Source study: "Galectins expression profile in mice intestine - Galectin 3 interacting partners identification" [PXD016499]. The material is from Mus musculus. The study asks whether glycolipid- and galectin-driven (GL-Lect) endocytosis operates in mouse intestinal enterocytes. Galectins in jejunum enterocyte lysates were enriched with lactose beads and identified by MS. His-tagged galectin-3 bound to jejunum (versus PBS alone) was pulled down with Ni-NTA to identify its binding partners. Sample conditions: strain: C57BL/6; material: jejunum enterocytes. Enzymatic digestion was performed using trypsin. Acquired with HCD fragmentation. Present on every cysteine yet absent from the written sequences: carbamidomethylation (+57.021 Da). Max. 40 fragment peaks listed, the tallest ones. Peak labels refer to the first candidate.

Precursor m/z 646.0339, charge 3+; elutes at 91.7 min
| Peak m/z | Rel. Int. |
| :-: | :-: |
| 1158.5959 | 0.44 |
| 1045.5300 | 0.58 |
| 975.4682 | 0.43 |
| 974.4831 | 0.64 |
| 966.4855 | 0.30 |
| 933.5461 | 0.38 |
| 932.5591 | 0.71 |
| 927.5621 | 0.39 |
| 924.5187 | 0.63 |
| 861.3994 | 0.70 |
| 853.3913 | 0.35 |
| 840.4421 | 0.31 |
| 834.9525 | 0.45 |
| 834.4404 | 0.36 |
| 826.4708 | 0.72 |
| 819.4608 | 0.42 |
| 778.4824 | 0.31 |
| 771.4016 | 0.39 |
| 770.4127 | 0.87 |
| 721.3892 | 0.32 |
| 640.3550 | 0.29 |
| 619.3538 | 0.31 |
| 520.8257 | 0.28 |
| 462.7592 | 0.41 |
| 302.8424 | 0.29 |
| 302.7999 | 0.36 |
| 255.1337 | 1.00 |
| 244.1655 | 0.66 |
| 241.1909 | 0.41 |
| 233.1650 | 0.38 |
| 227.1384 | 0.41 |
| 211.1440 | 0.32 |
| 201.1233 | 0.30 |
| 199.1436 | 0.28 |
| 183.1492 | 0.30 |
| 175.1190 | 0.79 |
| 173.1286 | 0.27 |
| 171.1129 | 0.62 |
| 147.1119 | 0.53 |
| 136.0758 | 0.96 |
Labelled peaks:
171.1129: b1
175.1190: y1
640.3550: precursor-17^3
778.4824: b7
826.4708: y15^2
861.3994: y7
974.4831: y8
1045.5300: y9
1158.5959: y10
Proposed peptide: (+42.01)-KNPLGLLIALDENKEAR (0.40)
Precursor neutral mass: 1935.080 Da